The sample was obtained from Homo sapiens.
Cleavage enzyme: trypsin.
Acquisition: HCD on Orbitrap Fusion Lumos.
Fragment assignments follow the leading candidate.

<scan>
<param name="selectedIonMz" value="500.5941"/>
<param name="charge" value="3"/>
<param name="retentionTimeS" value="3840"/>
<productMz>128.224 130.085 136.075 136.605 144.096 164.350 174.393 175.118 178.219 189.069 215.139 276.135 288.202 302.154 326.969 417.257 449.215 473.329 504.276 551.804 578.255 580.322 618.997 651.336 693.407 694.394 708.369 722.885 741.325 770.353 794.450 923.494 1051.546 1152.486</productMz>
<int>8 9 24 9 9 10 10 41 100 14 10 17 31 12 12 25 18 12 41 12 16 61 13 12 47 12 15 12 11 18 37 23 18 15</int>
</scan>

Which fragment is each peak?
y1 = 175.118, y2 = 417.257, y3 = 580.322, y4 = 693.407, y5 = 794.450, y6 = 923.494, y7 = 1051.546, b2 = 189.069, b3 = 302.154, b4 = 449.215, TL internal = 215.139, FQ internal = 276.135, imm(Y) = 136.075

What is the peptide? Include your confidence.
MGIFQETLYK(gg)R
Estimated confidence: 99%

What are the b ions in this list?
b2, b3 and b4.